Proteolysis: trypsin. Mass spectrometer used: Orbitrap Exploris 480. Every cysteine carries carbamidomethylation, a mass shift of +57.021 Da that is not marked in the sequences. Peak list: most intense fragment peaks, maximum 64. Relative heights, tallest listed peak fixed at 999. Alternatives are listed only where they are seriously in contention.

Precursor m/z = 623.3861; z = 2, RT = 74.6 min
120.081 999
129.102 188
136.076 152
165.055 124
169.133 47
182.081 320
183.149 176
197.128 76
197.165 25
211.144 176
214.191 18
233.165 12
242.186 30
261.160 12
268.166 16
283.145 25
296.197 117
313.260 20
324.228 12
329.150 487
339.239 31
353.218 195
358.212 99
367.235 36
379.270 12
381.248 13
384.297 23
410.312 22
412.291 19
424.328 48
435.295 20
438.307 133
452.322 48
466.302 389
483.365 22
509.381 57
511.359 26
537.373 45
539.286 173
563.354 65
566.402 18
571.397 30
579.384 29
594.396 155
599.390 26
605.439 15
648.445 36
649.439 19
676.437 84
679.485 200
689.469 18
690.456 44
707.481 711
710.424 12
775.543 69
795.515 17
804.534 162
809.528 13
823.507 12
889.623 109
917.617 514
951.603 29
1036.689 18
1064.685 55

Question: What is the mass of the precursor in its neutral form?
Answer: Result 1244.758 Da; calc: (m/z − 1.00728) × 2.

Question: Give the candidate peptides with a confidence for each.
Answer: KIPVVGIPIFY, probability 0.99

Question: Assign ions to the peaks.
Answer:
120.081,imm F
707.481,b7+
917.617,b9+
329.150,y2+
466.302,int. PVVGI
182.081,y1+
679.485,a7+
353.218,int. PVVG
211.144,int. IP
183.149,int. IP-CO
539.286,y4+
804.534,b8+
594.396,b6+
136.076,imm Y
438.307,b4+
296.197,int. PVV
889.623,a9+
358.212,int. PIF
197.128,int. PV
563.354,int. PVVGIP
509.381,a5+
1064.685,b10+
169.133,int. PV-CO
537.373,b5+
690.456,b7-NH3+
367.235,int. VGIP
339.239,b3+
242.186,b2+
410.312,a4+
1036.689,a10+
689.469,b7-H2O+
214.191,a2+
566.402,a6+
268.166,int. GIP
381.248,int. GIPI
233.165,int. IF-CO
261.160,int. IF
324.228,int. IPI